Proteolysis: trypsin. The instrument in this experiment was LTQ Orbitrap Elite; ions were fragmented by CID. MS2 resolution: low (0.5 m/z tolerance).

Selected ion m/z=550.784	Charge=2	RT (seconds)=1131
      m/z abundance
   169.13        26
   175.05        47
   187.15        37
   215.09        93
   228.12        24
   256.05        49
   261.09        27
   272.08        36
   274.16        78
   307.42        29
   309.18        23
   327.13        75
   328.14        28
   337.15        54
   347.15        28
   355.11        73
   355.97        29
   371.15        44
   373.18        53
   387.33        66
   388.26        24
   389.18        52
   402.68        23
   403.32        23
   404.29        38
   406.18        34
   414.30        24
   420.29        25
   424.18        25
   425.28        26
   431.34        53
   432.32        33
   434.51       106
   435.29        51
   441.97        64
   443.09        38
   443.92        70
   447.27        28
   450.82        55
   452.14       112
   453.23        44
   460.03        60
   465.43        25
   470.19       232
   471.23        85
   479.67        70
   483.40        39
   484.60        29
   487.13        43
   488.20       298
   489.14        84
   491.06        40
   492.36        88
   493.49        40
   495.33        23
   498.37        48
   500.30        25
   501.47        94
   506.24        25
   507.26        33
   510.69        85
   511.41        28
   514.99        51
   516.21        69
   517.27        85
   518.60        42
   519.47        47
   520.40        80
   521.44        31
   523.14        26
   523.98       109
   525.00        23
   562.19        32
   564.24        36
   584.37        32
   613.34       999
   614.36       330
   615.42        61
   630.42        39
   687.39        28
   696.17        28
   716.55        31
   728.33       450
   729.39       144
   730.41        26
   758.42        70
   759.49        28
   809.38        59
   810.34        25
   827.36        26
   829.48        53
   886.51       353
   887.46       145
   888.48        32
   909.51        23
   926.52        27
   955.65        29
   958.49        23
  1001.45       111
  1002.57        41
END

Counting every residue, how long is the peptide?
Its length is 10 residues.

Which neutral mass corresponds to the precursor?
1099.553 Da, found by subtracting 1.00728 from the m/z and multiplying the difference by 2.

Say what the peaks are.
175.05 [y1+ +R], 274.16 [y2+ +V], 387.33 [y3+ +L], 516.21 [y4+ +E], 613.34 [y5+ +P], 728.33 [y6+ +D], 829.48 [y7+ +T], 886.51 [y8+ +G], 1001.45 [y9+ +D], 501.47 [y9++], 215.09 [b2+ +VD], 272.08 [b3+ +G], 373.18 [b4+ +T], 488.20 [b5+ +D], 827.36 [b8+ +PEL], 926.52 [b9+ +V], 492.36 [y9-H2O++], 355.11 [b4-H2O+], 470.19 [b5-H2O+], 809.38 [b8-H2O+], 187.15 [a2+], 388.26 [y3+ isotope], 471.23 [b5-H2O+ isotope], 489.14 [b5+ isotope], 614.36 [y5+ isotope], 729.39 [y6+ isotope], 810.34 [b8-H2O+ isotope], 887.46 [y8+ isotope], 1002.57 [y9+ isotope]

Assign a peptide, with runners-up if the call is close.
VDGTDPELVR
Confidence: 99%
Also possible: none in contention